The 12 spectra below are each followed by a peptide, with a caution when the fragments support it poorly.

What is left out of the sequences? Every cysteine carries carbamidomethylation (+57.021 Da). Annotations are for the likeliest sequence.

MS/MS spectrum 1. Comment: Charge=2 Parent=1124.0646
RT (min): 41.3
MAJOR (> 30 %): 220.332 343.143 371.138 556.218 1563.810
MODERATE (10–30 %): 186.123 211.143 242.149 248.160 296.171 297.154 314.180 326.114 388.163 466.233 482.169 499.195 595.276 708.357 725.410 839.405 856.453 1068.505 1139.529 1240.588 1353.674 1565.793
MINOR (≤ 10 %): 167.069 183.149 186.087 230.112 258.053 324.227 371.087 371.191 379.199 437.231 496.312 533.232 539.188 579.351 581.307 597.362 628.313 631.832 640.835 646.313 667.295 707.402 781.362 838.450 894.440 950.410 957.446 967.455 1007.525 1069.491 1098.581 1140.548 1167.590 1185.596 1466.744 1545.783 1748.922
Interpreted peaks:
1563.81 → y14
371.14 → b3
343.14 → a3
556.22 → b5
466.23 → y4
1240.59 → y11
186.12 → internal GK
1353.67 → y12
499.20 → b4
248.16 → y2
708.36 → y6
595.28 → y5
839.41 → y7
242.15 → internal LQ
1068.51 → y9
314.18 → internal QGK
482.17 → b4-NH3
1139.53 → y10
211.14 → internal PI
324.23 → internal PII
1545.78 → y14-H2O
967.46 → y8
894.44 → b8
379.20 → y3
1007.53 → b9
183.15 → internal PI-CO
1748.92 → y16
186.09 → internal QG
1466.74 → y13
781.36 → b7
496.31 → internal PIITA
581.31 → b11-H2O 2+
640.84 → b12 2+
258.05 → b2
230.11 → internal TQ
631.83 → b12-H2O 2+
597.36 → internal PIITAT
539.19 → b5-NH3
Best hit: CN(-17.03)LQGKPIITATQMLESMTK
Chance of being right: 0.55
Next best: CNLQ(-17.03)GKPIITATQMLESMTK 0.20; another sequence or form 0.25
Too few site-determining ions to place the modification firmly.

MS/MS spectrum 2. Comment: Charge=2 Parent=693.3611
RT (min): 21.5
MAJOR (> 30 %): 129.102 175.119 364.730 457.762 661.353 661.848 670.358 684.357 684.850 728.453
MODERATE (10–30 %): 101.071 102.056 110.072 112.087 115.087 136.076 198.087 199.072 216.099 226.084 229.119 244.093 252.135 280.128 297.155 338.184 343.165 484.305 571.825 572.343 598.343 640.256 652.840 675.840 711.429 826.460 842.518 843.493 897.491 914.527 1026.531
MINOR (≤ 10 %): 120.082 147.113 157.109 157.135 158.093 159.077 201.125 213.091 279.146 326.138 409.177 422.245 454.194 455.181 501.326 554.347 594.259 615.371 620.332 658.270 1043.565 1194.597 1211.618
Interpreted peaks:
364.73 → y6 2+
684.85 → p-NH3 2+
175.12 → y1
684.36 → p-H2O 2+
728.45 → y6
457.76 → y8 2+
598.34 → y5-NH3
101.07 → a1
102.06 → immonium E
897.49 → y8-NH3
112.09 → immonium R-NH3
826.46 → y7-NH3
711.43 → y6-NH3
1026.53 → y9-NH3
244.09 → b2
229.12 → internal VE
640.26 → b6-H2O
216.10 → a2
484.31 → y4-NH3
571.83 → y10 2+
914.53 → y8
226.08 → b2-H2O
343.17 → b3
843.49 → y7
422.25 → y7 2+
201.13 → internal VE-CO
1043.57 → y9
158.09 → y1-NH3
455.18 → b4-NH3
615.37 → y5
1211.62 → b11
658.27 → b6
326.14 → b3-NH3
157.11 → y1-H2O
1194.60 → b11-NH3
501.33 → y4
620.33 → y11-H2O 2+
454.19 → b4-H2O
Best hit: QS(+27.99)VEADINGLRR
Chance of being right: 0.65
Next best: (+27.99)-QSVEADINGLRR 0.20
Too few site-determining ions to place the modification firmly.
Protein: Keratin, type I cytoskeletal 10 (KRT10, P13645)
Position in protein: 246-257

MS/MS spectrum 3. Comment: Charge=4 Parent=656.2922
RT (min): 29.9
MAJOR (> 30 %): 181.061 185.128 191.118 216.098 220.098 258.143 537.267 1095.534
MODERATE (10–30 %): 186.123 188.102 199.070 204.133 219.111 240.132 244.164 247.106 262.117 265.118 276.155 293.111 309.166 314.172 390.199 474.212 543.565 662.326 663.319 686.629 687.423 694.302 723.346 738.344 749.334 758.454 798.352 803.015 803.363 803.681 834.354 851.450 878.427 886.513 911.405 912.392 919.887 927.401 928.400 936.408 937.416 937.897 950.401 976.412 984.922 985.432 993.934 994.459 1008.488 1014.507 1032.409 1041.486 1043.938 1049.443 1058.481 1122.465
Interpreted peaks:
216.10 → b2
258.14 → y2-H2O
537.27 → y4
390.20 → y3
937.42 → y15 2+
994.46 → y8
928.40 → y15-H2O 2+
723.35 → y5
803.36 → b7-NH3
985.43 → y16-NH3 2+
276.16 → y2
543.57 → b13 3+
199.07 → b2-NH3
993.93 → y16 2+
950.40 → b16 2+
803.02 → y19 3+
749.33 → b6
188.10 → a2
Best hit: SQYEQLAEQNRKDAEAWFNEK and a calcium ion in place of two protons (+37.947 Da), position not fixed by the fragments
Chance of being right: 0.40
Next best: another sequence or form 0.60

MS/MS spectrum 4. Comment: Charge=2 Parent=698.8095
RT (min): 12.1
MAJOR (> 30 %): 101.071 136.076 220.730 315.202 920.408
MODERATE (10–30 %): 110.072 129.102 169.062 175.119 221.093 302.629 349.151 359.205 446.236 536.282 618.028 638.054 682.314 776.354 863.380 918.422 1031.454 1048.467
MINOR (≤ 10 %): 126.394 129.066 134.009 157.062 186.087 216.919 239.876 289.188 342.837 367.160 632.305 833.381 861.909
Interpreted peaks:
920.41 → y10
136.08 → immonium Y
101.07 → immonium Q
1048.47 → y11
776.35 → y8
446.24 → y4
175.12 → y1
359.21 → y3
863.38 → y9
349.15 → b3
221.09 → b2
632.31 → y6
Best hit: YGQQGSGSGQ(+0.98)SPSR
Chance of being right: 0.95
Mods: deamidation on Q10
Protein: Hornerin (HRNR, Q86YZ3)
Order not shown by the fragments: Y1-G2, G7-S8, G9-Q10, P12-S13

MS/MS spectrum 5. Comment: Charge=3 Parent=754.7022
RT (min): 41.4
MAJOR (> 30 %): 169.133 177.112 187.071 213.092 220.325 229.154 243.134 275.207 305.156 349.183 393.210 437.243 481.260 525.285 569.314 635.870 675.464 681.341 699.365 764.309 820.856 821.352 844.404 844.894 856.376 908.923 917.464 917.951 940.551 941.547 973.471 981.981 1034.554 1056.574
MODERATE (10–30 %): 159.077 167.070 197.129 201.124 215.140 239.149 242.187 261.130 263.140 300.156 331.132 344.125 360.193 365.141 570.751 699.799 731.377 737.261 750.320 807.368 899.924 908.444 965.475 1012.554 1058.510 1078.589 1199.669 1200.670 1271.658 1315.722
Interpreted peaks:
917.46 → y15 2+
275.21 → y2
187.07 → b2
981.98 → y16 2+
973.47 → y16-NH3 2+
300.16 → b3
159.08 → a2
908.44 → y15-H2O 2+
1058.51 → b18 2+
731.38 → y12 2+
Best hit: ADLEMQIESLTEELAYLKK with a potassium ion in place of a proton (+37.956 Da); the site is not settled
Chance of being right: 0.40
Next best: another sequence or form 0.60

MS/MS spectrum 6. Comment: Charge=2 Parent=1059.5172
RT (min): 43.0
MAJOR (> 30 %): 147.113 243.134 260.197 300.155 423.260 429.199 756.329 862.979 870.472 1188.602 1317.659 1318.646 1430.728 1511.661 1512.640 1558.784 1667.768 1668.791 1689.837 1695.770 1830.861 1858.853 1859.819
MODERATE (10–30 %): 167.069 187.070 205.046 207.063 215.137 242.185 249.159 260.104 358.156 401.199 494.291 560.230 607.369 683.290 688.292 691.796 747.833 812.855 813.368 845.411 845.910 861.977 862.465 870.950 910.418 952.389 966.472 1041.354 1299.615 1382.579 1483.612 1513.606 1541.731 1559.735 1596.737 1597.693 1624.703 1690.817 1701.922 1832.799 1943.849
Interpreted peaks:
260.20 → y2
147.11 → y1
1511.66 → b13
1695.77 → b15
423.26 → y3
1430.73 → y12
1317.66 → y11
300.16 → b3
429.20 → b4
243.13 → internal LE
1667.77 → a15
1558.78 → y13
1188.60 → y10
1858.85 → b16
1689.84 → y14
494.29 → y4
560.23 → b5
966.47 → y16 2+
260.10 → internal MQ
401.20 → a4
845.91 → y14 2+ 13C
607.37 → y5
215.14 → internal LT
242.19 → y2-H2O
845.41 → y14 2+
688.29 → b6
187.07 → b2
Best hit: ADLEMQIESLTEELAYLK and a sodium ion in place of a proton (+21.982 Da), position not fixed by the fragments
Chance of being right: 0.90
Protein: Keratin, type I cytoskeletal 10 (KRT10, P13645)
Position in protein: 267-284

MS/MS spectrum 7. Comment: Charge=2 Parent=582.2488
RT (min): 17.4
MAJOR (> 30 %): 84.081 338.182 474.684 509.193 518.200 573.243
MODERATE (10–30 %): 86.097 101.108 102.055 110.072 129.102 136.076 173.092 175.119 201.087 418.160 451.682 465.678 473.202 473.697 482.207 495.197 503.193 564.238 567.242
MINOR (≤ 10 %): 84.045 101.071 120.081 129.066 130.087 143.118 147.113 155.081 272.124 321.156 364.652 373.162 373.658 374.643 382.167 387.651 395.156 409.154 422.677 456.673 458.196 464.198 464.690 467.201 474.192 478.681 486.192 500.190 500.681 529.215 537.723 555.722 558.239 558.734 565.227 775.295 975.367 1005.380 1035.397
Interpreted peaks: no ion series assigned
Best hit: unidentified

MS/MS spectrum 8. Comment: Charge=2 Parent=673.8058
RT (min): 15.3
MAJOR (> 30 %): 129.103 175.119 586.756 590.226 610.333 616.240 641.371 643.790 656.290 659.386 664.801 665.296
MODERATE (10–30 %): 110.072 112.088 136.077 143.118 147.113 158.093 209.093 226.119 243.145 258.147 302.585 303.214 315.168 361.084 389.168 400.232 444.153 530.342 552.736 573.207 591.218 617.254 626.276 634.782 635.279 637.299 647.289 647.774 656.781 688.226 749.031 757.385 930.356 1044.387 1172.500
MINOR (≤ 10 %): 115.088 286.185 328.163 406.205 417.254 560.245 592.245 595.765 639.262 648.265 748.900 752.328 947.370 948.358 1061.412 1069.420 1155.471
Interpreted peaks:
175.12 → y1
665.30 → p-NH3 2+
664.80 → p-H2O 2+
659.39 → y5
586.76 → b9 2+
641.37 → y5-H2O
400.23 → y3-NH3
688.23 → b5
757.39 → y6-NH3
226.12 → b2-NH3
1044.39 → b8
573.21 → b4
136.08 → immonium Y
158.09 → y1-NH3
530.34 → y4
303.21 → y2
112.09 → immonium R-NH3
243.15 → b2
1172.50 → b9
552.74 → y8 2+
930.36 → b7
417.25 → y3
1155.47 → b9-NH3
406.21 → b3
286.19 → y2-NH3
Best hit: NKYEDEINKR and a calcium ion in place of two protons (+37.947 Da), position not fixed by the fragments
Chance of being right: 0.90

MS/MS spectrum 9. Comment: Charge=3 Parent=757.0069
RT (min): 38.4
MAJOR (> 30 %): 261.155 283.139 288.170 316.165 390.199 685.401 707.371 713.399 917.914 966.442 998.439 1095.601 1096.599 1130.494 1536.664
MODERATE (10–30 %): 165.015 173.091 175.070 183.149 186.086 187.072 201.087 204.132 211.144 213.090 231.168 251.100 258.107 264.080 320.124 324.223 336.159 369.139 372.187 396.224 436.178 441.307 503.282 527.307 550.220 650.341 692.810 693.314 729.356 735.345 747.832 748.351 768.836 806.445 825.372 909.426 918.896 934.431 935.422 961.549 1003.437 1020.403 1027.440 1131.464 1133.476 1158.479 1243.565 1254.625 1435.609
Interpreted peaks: no ion series assigned
Best hit: not identified

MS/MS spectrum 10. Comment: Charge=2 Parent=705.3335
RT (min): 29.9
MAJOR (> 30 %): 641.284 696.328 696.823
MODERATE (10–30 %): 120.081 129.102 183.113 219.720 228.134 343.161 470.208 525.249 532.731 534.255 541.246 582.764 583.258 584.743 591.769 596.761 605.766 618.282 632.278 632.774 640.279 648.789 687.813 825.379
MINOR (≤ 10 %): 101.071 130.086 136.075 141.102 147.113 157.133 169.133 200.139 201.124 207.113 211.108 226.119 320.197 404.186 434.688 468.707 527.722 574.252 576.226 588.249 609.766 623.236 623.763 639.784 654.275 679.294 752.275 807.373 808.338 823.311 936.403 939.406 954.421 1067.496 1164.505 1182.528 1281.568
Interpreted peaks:
696.82 → p-NH3 2+
696.33 → p-H2O 2+
534.26 → y9 2+
343.16 → b3
582.76 → y10-H2O 2+
525.25 → y9-H2O 2+
648.79 → y11 2+
583.26 → y10-NH3 2+
129.10 → y1-H2O
640.28 → y11-NH3 2+
591.77 → y10 2+
228.13 → b2
623.24 → b5
147.11 → y1
936.40 → b8
639.78 → y11-H2O 2+
130.09 → y1-NH3
468.71 → y8-H2O 2+
211.11 → b2-NH3
200.14 → a2
752.28 → b6
1182.53 → y10
101.07 → immonium Q
954.42 → y8
201.12 → y2-NH3
823.31 → b7
1067.50 → y9
Best hit: LNDLEEALQQAK plus a calcium ion in place of two protons (+37.947 Da), site not determined
Chance of being right: 0.90
Protein: Keratin, type II cytoskeletal 2 epidermal (KRT2, P35908)
Position in protein: 442-453

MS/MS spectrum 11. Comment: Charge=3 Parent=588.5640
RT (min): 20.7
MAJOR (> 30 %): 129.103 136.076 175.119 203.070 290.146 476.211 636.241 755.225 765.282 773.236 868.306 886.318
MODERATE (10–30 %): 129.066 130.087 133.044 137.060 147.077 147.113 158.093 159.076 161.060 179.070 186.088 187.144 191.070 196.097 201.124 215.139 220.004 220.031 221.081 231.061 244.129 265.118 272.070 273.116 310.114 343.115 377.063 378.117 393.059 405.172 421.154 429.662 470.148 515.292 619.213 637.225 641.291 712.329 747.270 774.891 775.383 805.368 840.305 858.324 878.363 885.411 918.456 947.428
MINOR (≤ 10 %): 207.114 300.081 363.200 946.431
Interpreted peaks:
755.23 → b6-H2O
290.15 → y2
175.12 → y1
636.24 → y5
765.28 → y6
773.24 → b6
476.21 → y4
886.32 → b7
868.31 → b7-H2O
405.17 → y3
747.27 → y6-H2O
310.11 → y5-NH3 2+
133.04 → immonium C(cam)
273.12 → y2-NH3
158.09 → y1-NH3
231.06 → internal DD
272.07 → b2-H2O
858.32 → a7
878.36 → y7
378.12 → b6-H2O 2+
619.21 → y5-NH3
Best hit: ECCHGD(+14.02)LLECADDR
Chance of being right: 0.65
Next best: E(+14.02)CCHGDLLECADDR 0.20; another sequence or form 0.15
Too few site-determining ions to place the modification firmly.

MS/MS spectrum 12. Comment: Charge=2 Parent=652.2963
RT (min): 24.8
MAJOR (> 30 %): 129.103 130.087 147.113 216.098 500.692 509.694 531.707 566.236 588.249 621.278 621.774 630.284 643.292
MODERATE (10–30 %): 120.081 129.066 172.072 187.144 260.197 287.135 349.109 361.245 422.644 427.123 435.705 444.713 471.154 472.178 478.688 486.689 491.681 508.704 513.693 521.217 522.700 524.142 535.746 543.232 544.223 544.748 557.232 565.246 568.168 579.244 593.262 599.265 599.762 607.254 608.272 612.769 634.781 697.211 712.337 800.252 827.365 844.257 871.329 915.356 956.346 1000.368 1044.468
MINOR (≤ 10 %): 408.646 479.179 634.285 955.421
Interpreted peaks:
643.29 → p-H2O 2+
147.11 → y1
216.10 → b2
129.10 → y1-H2O
130.09 → y1-NH3
120.08 → immonium F
568.17 → b5
544.75 → y9 2+
535.75 → y9-H2O 2+
287.14 → b3
260.20 → y2
593.26 → y10-NH3 2+
697.21 → b6
361.25 → y3
Best hit: TNAENEFVTIK plus a calcium ion in place of two protons (+37.947 Da), site not determined
Chance of being right: 0.90
Protein: Keratin, type II cytoskeletal 1 (KRT1, P04264)
Position in protein: 278-288

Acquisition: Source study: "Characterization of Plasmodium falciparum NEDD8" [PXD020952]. The sample was sourced from Plasmodium falciparum D10. Conditions of this sample: strain: D10; material: asexual erythrocytic stage parasites (saponin-isolated); treatment: anti-HA immunoprecipitation; medium: RPMI1640-albumax in human erythrocytes; time: asynchronous culture; extract: anti-HA immunoprecipitate, in-gel trypsin digest. Digestion: trypsin. How were the spectra acquired? On Q Exactive HF, using HCD.